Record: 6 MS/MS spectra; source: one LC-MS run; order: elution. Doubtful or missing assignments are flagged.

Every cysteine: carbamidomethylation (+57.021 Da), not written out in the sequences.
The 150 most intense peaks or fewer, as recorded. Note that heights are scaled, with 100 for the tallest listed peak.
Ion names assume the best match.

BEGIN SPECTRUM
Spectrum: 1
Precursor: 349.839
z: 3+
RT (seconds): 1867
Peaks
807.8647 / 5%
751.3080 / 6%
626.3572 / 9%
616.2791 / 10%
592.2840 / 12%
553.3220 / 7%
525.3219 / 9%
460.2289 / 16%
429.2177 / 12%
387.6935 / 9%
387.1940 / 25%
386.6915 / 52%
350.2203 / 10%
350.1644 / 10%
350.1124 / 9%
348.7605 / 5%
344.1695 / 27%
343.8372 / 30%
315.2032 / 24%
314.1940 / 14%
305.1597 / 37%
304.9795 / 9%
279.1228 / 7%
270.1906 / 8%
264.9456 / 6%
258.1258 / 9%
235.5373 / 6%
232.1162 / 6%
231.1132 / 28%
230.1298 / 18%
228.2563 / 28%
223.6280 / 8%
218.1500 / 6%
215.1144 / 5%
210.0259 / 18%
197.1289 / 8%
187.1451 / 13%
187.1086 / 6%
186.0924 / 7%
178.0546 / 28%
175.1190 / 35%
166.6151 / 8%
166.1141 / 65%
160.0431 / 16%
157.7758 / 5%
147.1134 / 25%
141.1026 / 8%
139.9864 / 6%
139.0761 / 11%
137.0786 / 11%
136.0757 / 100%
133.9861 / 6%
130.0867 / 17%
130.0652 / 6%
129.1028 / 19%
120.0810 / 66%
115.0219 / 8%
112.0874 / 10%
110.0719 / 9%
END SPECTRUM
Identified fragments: 175.1190 -> y1, 166.1141 -> y2^2, 223.6280 -> y3^2, 305.1597 -> y4^2, 386.6915 -> y5^2, 460.2289 -> y6^2, 314.1940 -> y2-NH3, 429.2177 -> y3-NH3, 215.1144 -> y3-NH3^2, 592.2840 -> y4-NH3, 258.1258 -> b2-H2O, 343.8372 -> precursor-H2O^3, 112.0874 -> imm. R-NH3, 120.0810 -> imm. F, 136.0757 -> imm. Y, 137.0786 -> imm. Y isotope, 166.6151 -> y2^2 isotope, 344.1695 -> precursor-H2O^3 isotope, 387.1940 -> y5^2 isotope, 387.6935 -> y5^2 2nd isotope
Suggested sequence: QFYYDRR (99%)
Precursor neutral mass: 1046.495 Da

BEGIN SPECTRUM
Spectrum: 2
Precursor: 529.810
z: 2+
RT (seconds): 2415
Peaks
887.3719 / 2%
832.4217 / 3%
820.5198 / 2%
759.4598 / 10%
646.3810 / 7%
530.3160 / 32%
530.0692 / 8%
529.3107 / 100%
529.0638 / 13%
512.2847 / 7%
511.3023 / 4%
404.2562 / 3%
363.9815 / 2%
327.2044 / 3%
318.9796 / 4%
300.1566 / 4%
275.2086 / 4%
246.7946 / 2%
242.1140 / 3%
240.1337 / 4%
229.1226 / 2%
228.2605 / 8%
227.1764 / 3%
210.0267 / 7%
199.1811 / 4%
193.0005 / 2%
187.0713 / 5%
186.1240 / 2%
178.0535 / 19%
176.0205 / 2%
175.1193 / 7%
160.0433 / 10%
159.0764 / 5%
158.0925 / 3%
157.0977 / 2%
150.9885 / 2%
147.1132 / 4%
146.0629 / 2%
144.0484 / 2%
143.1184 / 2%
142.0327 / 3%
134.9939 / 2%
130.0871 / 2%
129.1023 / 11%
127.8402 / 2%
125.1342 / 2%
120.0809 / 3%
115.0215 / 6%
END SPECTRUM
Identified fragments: 147.1132 -> y1, 275.2086 -> y2, 404.2562 -> y3, 646.3810 -> y5, 759.4598 -> y6, 187.0713 -> b2, 300.1566 -> b3, 129.1023 -> y1-H2O, 130.0871 -> y1-NH3, 159.0764 -> a2
Suggested sequence: DAIIIEEKK (90%)
Precursor neutral mass: 1057.605 Da

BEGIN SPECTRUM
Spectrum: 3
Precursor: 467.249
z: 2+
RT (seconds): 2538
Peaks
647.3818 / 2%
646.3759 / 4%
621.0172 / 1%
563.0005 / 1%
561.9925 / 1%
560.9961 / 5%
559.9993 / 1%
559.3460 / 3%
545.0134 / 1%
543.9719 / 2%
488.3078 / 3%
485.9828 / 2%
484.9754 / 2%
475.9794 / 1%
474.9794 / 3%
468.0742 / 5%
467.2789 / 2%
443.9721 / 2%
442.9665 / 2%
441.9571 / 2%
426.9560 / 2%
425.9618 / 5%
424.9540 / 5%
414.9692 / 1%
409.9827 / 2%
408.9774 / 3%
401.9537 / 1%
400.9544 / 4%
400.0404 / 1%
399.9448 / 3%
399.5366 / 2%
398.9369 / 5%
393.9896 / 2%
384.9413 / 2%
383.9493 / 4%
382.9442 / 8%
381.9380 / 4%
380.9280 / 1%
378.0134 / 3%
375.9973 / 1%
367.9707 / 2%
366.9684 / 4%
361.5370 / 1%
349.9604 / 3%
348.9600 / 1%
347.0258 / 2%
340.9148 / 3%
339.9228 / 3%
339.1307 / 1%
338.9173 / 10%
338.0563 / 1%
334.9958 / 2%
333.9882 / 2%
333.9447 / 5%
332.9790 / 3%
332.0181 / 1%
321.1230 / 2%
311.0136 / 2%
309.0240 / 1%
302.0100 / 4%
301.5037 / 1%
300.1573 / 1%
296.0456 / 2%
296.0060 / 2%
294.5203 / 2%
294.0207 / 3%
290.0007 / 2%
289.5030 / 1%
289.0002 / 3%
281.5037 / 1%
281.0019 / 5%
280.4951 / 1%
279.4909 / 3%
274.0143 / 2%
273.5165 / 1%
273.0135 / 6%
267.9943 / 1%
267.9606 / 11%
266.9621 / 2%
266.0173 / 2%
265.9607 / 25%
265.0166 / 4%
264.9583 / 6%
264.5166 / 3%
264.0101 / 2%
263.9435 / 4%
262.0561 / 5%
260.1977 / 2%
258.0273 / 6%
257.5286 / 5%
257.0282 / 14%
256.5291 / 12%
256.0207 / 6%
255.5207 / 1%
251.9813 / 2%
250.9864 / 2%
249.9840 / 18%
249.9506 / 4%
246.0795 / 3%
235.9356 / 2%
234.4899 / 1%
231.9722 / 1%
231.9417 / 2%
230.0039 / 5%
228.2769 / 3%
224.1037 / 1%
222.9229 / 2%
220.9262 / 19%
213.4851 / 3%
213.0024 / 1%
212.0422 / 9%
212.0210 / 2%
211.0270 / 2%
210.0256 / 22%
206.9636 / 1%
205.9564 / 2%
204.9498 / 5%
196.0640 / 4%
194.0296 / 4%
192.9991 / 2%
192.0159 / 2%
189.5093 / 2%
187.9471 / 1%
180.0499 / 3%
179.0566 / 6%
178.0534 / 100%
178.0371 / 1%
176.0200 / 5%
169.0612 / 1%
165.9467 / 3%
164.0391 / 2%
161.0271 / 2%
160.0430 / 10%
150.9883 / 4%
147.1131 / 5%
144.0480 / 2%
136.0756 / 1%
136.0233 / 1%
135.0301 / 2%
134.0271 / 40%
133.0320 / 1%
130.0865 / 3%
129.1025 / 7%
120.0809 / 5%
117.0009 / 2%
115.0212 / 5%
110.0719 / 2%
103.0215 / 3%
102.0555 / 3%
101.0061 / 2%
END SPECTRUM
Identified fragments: 147.1131 -> y1, 260.1977 -> y2, 488.3078 -> y4, 559.3460 -> y5, 646.3759 -> y6, 129.1025 -> y1-H2O, 130.0865 -> y1-NH3, 169.0612 -> b2-H2O, 102.0555 -> a1, 647.3818 -> y6 isotope
Suggested sequence: EGTSADLLK (70%)
Precursor neutral mass: 932.483 Da

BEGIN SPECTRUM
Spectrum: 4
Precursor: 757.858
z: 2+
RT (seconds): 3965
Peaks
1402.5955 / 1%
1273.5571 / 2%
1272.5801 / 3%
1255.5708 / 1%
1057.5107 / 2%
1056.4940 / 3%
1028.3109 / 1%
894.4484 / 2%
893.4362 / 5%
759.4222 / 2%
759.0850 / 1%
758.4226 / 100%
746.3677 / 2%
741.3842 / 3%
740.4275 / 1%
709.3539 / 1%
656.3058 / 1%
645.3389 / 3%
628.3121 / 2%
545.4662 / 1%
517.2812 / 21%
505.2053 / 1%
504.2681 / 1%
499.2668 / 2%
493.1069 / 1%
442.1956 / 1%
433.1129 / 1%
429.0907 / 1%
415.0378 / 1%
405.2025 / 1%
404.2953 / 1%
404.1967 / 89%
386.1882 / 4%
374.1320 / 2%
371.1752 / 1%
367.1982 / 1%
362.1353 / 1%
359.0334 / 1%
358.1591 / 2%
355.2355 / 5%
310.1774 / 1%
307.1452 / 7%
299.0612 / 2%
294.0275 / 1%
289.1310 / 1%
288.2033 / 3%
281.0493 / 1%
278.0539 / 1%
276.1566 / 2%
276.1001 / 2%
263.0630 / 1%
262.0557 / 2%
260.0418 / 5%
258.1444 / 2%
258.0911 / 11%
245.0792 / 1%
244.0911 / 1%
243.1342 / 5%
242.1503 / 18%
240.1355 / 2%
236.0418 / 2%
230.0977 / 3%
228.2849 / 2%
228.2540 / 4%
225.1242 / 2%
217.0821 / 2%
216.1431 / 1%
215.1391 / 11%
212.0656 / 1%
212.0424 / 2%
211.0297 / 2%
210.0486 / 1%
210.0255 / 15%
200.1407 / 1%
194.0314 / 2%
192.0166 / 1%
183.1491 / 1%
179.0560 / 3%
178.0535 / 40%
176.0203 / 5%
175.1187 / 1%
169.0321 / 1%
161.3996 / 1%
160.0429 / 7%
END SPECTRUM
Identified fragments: 276.1566 -> y2, 504.2681 -> y4, 746.3677 -> y6, 893.4362 -> y7, 1056.4940 -> y8, 1272.5801 -> y10, 243.1342 -> b2, 358.1591 -> b3, 258.1444 -> y2-H2O, 1255.5708 -> y10-NH3, 225.1242 -> b2-H2O, 215.1391 -> a2, 216.1431 -> a2 isotope
Suggested sequence: LEDTYFNQDIEK (90%)
Precursor neutral mass: 1513.701 Da

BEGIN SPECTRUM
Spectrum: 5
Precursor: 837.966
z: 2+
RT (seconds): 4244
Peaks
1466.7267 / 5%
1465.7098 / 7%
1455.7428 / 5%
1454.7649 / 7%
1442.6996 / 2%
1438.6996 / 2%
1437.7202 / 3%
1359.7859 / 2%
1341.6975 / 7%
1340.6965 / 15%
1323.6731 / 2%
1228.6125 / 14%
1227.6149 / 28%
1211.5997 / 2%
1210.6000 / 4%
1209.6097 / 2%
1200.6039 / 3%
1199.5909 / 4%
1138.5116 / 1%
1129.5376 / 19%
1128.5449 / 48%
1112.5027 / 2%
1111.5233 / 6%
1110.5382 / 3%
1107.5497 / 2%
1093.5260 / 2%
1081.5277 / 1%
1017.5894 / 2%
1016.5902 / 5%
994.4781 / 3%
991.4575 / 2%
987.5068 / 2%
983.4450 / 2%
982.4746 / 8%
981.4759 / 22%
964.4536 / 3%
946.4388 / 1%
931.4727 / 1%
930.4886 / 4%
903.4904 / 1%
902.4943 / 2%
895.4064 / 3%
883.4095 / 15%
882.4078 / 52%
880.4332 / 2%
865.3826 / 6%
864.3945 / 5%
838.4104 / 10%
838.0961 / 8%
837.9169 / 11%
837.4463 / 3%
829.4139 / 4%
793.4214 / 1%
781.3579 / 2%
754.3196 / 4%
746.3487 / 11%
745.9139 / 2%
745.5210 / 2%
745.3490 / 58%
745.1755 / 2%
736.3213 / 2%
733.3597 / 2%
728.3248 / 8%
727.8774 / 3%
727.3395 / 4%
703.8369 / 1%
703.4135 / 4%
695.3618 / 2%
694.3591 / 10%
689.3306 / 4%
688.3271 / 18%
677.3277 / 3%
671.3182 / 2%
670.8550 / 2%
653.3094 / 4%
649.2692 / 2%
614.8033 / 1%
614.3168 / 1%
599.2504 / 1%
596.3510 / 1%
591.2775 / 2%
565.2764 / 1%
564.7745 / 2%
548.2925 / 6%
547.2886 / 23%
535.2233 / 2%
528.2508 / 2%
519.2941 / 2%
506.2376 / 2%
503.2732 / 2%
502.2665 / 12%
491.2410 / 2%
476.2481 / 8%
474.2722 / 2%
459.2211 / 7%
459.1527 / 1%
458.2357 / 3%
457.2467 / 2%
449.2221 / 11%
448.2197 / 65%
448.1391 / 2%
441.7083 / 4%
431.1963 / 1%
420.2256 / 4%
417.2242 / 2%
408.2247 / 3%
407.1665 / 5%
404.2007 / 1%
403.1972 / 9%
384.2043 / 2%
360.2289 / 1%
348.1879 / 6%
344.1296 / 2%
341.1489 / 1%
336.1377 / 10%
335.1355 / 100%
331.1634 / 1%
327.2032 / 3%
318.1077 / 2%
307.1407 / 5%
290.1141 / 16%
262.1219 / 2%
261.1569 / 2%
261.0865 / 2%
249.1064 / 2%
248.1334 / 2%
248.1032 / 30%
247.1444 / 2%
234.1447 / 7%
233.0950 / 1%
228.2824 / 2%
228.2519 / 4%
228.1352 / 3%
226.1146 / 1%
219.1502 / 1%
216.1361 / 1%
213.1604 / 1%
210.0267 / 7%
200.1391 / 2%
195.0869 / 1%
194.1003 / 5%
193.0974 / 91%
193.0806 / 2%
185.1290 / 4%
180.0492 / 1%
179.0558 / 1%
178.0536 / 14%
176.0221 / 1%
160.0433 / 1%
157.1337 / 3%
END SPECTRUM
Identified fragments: no assignments
Suggested sequence: unidentified
Precursor neutral mass: 1673.917 Da

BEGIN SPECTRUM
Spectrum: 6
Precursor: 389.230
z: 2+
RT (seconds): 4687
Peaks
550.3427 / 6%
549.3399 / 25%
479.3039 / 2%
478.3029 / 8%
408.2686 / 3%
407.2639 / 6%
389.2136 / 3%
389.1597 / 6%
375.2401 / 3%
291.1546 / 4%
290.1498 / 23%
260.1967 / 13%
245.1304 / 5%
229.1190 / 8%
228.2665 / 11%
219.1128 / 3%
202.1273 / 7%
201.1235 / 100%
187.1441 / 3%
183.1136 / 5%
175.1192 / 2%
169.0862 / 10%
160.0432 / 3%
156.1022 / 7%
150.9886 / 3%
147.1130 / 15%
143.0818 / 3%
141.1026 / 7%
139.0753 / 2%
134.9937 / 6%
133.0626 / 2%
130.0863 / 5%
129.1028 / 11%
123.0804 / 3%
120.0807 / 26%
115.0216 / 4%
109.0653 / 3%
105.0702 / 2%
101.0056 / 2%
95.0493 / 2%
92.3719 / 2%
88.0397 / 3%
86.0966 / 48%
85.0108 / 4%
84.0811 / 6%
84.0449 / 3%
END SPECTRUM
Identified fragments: 147.1130 -> y1, 260.1967 -> y2, 407.2639 -> y3, 478.3029 -> y4, 549.3399 -> y5, 229.1190 -> b2, 129.1028 -> y1-H2O, 130.0863 -> y1-NH3, 88.0397 -> a1, 201.1235 -> a2, 143.0818 -> internal-AA, 219.1128 -> internal-AF, 290.1498 -> internal-AAF, 84.0811 -> imm. K-NH3, 86.0966 -> imm. L/I, 120.0807 -> imm. F, 202.1273 -> a2 isotope, 291.1546 -> internal-AAF isotope, 408.2686 -> y3 isotope, 479.3039 -> y4 isotope, 550.3427 -> y5 isotope
Suggested sequence: DIAAFIK (45%); DLAAFLK (45%)
The I/L forms fit the peaks equally well.
Precursor neutral mass: 776.445 Da

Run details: The biological source of the sample is Temnothorax nylanderi. Enzymatic digestion was performed using trypsin. MS2 spectra: HCD, acquired on Q Exactive HF.